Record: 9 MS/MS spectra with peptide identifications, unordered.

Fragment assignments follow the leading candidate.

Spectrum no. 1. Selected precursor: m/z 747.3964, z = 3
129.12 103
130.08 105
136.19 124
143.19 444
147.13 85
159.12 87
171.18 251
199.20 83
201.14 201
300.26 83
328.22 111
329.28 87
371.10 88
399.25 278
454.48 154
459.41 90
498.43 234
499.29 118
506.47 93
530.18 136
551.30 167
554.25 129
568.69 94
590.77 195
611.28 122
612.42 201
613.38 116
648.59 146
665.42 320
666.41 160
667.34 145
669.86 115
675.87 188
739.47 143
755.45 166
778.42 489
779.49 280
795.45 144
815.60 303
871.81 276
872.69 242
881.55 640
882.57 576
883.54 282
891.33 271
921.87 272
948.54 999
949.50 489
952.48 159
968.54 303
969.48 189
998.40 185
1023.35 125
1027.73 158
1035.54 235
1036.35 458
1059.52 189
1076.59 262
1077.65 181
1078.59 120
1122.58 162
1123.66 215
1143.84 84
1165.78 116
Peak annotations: {"y1": 147.13, "y4": 551.30, "y5": 665.42, "y6": 778.42, "y8": 948.54, "y9": 1076.59, "y15(2+)": 815.60, "y17(2+)": 921.87, "y18(2+)": 1035.54, "b2": 171.18, "b3": 399.25, "b4": 498.43, "b5": 611.28, "b6": 739.47, "b9": 968.54, "y1-H2O": 129.12, "a2": 143.19, "y5 13C": 666.41, "y8 13C": 949.50, "b9 13C": 969.48, "y9 13C": 1077.65}
First choice: AVC[+125.0477]VLKGDGPVQGIINFEQK 90%
Measured neutral mass: 2239.167 Da

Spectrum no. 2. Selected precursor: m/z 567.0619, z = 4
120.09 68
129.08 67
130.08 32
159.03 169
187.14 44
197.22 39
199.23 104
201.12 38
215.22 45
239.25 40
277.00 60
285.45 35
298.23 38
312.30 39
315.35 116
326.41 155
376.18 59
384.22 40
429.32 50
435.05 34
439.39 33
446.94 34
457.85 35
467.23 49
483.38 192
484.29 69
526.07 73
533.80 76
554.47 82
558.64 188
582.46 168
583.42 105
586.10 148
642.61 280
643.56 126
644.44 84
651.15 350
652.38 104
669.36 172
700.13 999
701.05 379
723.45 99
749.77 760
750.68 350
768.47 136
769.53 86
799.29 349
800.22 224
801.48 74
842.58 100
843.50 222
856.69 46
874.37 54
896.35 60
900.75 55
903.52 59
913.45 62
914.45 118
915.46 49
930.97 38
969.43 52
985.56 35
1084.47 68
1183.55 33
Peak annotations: {"y3": 315.35, "y9(2+)": 586.10, "y10(2+)": 642.61, "y11(2+)": 700.13, "y12(2+)": 749.77, "y13(2+)": 799.29, "y14(2+)": 842.58, "b2": 197.22, "b5": 483.38, "b6": 582.46, "b7": 669.36, "b8": 768.47, "b17(3+)": 651.15, "y5-H2O or a6": 554.47, "b5 13C": 484.29, "b8 13C": 769.53}
First choice: VPTANVSVVDLTC[+125.0477]RLEKPAK 90%
Measured neutral mass: 2264.218 Da

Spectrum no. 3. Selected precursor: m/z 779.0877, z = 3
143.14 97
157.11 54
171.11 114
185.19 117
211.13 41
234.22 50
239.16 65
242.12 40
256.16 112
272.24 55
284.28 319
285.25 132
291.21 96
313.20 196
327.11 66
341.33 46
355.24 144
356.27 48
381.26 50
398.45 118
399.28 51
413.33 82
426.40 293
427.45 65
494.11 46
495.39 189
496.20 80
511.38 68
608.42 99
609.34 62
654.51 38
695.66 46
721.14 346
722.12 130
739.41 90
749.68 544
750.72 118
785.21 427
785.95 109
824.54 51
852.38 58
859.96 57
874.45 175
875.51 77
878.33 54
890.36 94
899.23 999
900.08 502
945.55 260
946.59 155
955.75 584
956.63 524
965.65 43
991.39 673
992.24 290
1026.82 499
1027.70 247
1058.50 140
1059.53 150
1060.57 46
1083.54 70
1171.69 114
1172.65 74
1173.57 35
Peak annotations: {"y2": 234.22, "y3": 291.21, "y5": 495.39, "y6": 608.42, "y8": 874.45, "y9": 945.55, "y10": 1058.50, "y11": 1171.69, "y14(2+)": 721.14, "y15(2+)": 749.68, "y16(2+)": 785.21, "y17(2+)": 899.23, "y18(2+)": 955.75, "y19(2+)": 991.39, "y20(2+)": 1026.82, "b2": 171.11, "b3": 284.28, "b4": 355.24, "b5": 426.40, "a2": 143.14, "a3": 256.16, "a6": 511.38, "a7": 739.41, "b4 13C": 356.27, "b5 13C": 427.45, "y5 13C": 496.20, "y8 13C": 875.51, "y9 13C": 946.59, "y11 13C": 1172.65}
First choice: GLIAAIC[+125.0477]AGPTALLAHEIGFGSK 90%
Measured neutral mass: 2334.241 Da

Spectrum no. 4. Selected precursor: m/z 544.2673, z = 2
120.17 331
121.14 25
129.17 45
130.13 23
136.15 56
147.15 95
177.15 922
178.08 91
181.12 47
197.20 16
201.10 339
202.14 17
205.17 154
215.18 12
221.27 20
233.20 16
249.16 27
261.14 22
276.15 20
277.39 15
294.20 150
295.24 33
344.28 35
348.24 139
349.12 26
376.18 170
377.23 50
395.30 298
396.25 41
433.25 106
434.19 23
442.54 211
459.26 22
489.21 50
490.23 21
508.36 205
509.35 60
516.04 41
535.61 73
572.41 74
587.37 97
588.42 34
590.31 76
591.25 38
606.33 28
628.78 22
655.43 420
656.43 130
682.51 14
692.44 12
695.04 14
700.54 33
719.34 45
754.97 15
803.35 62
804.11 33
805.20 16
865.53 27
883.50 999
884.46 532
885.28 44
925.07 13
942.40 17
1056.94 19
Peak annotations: {"y1": 147.15, "y2": 294.20, "y3": 395.30, "y4": 508.36, "y5": 655.43, "y6": 883.50, "y6(2+)": 442.54, "y7(2+)": 516.04, "b2": 205.17, "b3": 433.25, "y1-H2O": 129.17, "y2-H2O": 276.15, "y6-H2O": 865.53, "a2": 177.15, "immonium F": 120.17, "y3 13C": 396.25, "b3 13C": 434.19, "y4 13C": 509.35, "y5 13C": 656.43, "y6 13C": 884.46}
First choice: GFC[+125.0477]FITFK 90%
Measured neutral mass: 1086.520 Da

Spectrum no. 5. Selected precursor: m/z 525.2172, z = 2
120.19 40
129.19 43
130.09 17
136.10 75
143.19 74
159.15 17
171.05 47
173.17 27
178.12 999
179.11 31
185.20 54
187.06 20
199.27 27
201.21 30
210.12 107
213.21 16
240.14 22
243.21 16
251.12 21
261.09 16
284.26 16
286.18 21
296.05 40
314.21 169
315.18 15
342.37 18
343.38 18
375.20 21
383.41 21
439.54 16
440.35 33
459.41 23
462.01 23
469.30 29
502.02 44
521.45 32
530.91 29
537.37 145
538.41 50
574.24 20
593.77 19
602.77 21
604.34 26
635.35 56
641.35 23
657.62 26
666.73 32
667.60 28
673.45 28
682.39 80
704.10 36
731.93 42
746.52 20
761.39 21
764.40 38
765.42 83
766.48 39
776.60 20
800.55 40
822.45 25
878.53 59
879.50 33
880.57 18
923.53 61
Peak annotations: {"y2": 375.20, "y4": 635.35, "y5": 764.40, "b2": 173.17, "b3": 286.18}
First choice: DGLEMEKC[+125.0477] 90%
Measured neutral mass: 1048.420 Da

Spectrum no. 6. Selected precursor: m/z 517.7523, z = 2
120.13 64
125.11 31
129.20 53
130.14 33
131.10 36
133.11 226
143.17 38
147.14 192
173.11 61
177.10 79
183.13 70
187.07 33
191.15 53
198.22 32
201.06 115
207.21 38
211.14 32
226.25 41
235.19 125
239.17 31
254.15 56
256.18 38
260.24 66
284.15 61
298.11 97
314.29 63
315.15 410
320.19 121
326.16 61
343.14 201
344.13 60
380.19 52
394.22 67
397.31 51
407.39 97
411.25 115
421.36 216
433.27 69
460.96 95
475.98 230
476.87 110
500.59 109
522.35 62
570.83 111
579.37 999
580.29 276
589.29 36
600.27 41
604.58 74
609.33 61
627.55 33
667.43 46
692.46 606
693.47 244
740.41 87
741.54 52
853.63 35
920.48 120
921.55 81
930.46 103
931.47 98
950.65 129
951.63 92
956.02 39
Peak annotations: {"y1": 147.14, "y2": 260.24, "y3": 407.39, "y4": 522.35, "y5": 579.37, "y6": 692.46, "y7": 920.48, "y7(2+)": 460.96, "b2": 343.14, "y1-H2O": 129.20, "b2-NH3": 326.16, "a2": 315.15, "a5": 600.27, "immonium F": 120.13, "y5 13C": 580.29, "y6 13C": 693.47, "y7 13C": 921.55}
First choice: NC[+125.0477]IGDFLK 90%
Measured neutral mass: 1033.490 Da

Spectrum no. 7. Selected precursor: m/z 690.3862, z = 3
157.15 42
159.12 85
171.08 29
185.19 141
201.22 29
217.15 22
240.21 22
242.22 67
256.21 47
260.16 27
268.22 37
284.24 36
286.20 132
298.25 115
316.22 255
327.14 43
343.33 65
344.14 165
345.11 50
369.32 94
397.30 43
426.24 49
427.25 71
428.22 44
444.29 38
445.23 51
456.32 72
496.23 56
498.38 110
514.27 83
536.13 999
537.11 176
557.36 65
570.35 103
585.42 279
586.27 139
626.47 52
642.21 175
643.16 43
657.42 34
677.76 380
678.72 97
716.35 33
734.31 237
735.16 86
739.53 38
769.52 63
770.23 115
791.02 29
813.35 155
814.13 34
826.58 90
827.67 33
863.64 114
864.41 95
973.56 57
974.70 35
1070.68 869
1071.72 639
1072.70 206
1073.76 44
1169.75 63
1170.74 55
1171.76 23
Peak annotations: {"y3(2+)": 201.22, "y4": 498.38, "y5": 626.47, "y6": 739.53, "y7": 826.58, "y8": 973.56, "y9": 1070.68, "y9(2+)": 536.13, "y10": 1169.75, "y10(2+)": 585.42, "y11(2+)": 642.21, "y12(2+)": 677.76, "y13(2+)": 734.31, "y15(2+)": 813.35, "y16(2+)": 863.64, "b2": 344.14, "b3": 445.23, "b6": 716.35, "y1-H2O": 157.15, "b3-H2O": 427.25, "b4-H2O": 514.27, "a2": 316.22, "y7 13C": 827.67, "y8 13C": 974.70, "y9 13C": 1071.72, "y10 13C": 1170.74}
First choice: DC[+125.0477]TSALALVPFSIKPLLR 90%
Measured neutral mass: 2068.137 Da

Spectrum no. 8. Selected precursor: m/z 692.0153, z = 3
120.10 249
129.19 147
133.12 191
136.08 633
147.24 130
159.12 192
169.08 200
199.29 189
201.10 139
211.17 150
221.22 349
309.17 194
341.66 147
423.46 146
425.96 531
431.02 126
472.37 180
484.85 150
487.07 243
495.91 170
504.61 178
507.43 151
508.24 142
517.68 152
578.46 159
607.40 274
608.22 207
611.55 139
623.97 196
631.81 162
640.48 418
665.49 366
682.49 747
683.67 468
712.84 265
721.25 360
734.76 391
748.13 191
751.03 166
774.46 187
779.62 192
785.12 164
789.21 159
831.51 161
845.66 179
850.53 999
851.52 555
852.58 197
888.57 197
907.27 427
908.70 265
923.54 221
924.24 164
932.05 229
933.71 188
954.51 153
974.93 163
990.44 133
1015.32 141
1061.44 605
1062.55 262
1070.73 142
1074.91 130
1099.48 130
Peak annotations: {"y1": 147.24, "y4": 472.37, "y6": 682.49, "y8": 850.53, "y8(2+)": 425.96, "y9(2+)": 507.43, "b8": 990.44, "b8(2+)": 495.91, "b9": 1061.44, "y1-H2O": 129.19, "immonium F": 120.10, "immonium Y": 136.08, "y8 13C": 851.52, "b9 13C": 1062.55}
First choice: SNC[+125.0477]KPSTFAYPAPLEVPK 90%
Measured neutral mass: 2073.024 Da

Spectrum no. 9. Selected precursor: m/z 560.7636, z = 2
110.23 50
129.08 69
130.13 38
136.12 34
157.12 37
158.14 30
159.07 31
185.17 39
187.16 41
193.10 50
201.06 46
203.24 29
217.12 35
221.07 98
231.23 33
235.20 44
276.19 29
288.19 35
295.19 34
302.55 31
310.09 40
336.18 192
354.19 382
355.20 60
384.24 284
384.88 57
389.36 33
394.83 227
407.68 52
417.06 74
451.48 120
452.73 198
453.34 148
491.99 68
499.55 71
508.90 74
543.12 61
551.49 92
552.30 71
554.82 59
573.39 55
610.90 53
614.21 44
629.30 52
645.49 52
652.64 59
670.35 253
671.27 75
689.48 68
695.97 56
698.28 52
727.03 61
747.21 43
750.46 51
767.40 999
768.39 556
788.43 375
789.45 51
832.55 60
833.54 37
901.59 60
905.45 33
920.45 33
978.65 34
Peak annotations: {"y4": 573.39, "y5": 670.35, "y6": 767.40, "y6(2+)": 384.24, "y7(2+)": 452.73, "b2": 217.12, "b3": 354.19, "b4": 451.48, "y1-H2O": 157.12, "y6-NH3": 750.46, "b3-H2O": 336.18, "immonium H": 110.23, "b3 13C": 355.20, "y5 13C": 671.27, "y6 13C": 768.39}
First choice: SEHPPLC[+125.0477]GR 90%
Measured neutral mass: 1119.513 Da

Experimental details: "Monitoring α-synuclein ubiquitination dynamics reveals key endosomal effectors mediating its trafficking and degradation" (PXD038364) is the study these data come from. Organism(s): Homo sapiens. Enzyme: trypsin. The fragment scans are low resolution (about ±0.5 m/z).